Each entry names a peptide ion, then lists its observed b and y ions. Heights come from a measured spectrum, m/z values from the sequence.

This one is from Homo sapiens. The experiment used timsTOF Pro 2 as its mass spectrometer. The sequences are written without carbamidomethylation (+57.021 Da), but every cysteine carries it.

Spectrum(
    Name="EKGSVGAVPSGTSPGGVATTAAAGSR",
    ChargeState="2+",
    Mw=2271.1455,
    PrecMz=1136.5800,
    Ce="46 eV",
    mz=np.array([501.27, 728.39, 734.38, 969.50, 1115.58, 1544.77]),
    h=np.array([1000, 507, 721, 971, 743, 735]),
    assignment=["b5", "b8", "y8", "b11", "y13", "y18"]
)

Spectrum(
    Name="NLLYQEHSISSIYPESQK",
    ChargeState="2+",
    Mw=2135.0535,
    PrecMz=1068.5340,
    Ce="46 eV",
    mz=np.array([362.20, 588.30, 632.34, 751.36, 761.38, 898.44, 1038.51, 1185.59]),
    h=np.array([591, 1000, 750, 750, 614, 288, 636, 667]),
    assignment=["y3", "y5", "b5", "y6", "b6", "b7", "y9", "b10"]
)

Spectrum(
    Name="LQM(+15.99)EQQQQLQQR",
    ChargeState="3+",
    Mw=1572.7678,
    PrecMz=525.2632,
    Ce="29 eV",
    mz=np.array([303.18, 389.19, 431.24, 518.23, 544.32, 646.29, 666.82, 672.38, 774.35, 800.44, 902.40, 928.50]),
    h=np.array([940, 699, 650, 265, 1000, 608, 681, 855, 361, 452, 512, 392]),
    assignment=["y2", "b3", "y3", "b4", "y4", "b5", "y10^2", "y5", "b6", "y6", "b7", "y7"]
)

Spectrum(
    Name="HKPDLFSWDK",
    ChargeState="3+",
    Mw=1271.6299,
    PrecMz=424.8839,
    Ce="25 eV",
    mz=np.array([262.14, 448.22, 478.24, 535.25, 682.32, 795.40, 825.43]),
    h=np.array([385, 1000, 385, 494, 776, 695, 425]),
    assignment=["y2", "y3", "b4", "y4", "y5", "y6", "b7"]
)

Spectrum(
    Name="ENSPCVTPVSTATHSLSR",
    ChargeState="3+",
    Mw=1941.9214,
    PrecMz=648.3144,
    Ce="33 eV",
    mz=np.array([244.09, 462.27, 578.31, 599.33, 628.83, 678.37, 700.37, 771.41, 806.91, 1058.56, 1155.61, 1256.66]),
    h=np.array([1000, 509, 438, 619, 214, 637, 466, 345, 608, 470, 651, 381]),
    assignment=["b2", "y4", "y11^2", "y5", "y12^2", "y13^2", "y6", "y7", "y15^2", "y10", "y11", "y12"]
)

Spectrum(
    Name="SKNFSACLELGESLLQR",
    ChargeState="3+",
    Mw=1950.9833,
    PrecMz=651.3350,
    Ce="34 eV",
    mz=np.array([416.26, 477.25, 519.24, 529.35, 564.28, 616.38, 635.31, 745.42, 795.35, 802.44, 908.43, 915.53, 1037.47, 1044.57]),
    h=np.array([522, 342, 625, 397, 217, 364, 353, 434, 423, 1000, 232, 342, 438, 654]),
    assignment=["y3", "b4", "b9^2", "y4", "b5", "y5", "b6", "y6", "b7", "y7", "b8", "y8", "b9", "y9"]
)

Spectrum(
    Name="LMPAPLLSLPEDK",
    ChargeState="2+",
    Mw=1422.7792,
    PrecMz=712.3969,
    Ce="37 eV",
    mz=np.array([342.18, 413.22, 488.24, 601.32, 688.35, 801.44, 914.52, 1011.57, 1179.66, 1310.70]),
    h=np.array([636, 651, 1000, 535, 667, 601, 576, 884, 419, 444]),
    assignment=["b3", "b4", "y4", "y5", "y6", "y7", "y8", "y9", "y11", "y12"]
)